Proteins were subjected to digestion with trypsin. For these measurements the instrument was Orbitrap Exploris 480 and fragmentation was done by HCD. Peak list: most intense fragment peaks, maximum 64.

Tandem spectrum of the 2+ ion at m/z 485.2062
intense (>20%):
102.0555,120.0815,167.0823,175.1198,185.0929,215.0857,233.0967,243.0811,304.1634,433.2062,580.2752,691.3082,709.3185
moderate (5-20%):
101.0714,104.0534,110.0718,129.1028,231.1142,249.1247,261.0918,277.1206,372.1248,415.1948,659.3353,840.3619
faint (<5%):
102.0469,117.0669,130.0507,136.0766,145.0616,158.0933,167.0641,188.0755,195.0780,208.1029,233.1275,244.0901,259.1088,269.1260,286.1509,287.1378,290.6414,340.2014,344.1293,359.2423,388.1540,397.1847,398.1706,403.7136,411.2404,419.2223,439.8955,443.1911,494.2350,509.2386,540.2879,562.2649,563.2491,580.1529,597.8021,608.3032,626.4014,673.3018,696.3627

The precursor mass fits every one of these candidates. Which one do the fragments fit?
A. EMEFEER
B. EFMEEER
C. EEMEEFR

Answer: A, EMEFEER. Number of matched b and y ions: 8 for A, 5 for B and 4 for C.

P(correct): 0.99
Peak identities:
- a1, 102.0555
- imm. M, 104.0534
- imm. F, 120.0815
- y1-NH3, 158.0933
- y1, 175.1198
- a2, 233.0967
- b2-H2O, 243.0811
- EF-CO internal, 249.1247
- EF-H2O internal, 259.1088
- b2, 261.0918
- EF internal, 277.1206
- y2-H2O, 286.1509
- y2-NH3, 287.1378
- y4^2, 290.6414
- y2, 304.1634
- b3-H2O, 372.1248
- y3-H2O, 415.1948
- y3, 433.2062
- y4-H2O, 562.2649
- y4-NH3, 563.2491
- y4, 580.2752
- y5-H2O, 691.3082
- y5, 709.3185
- y6, 840.3619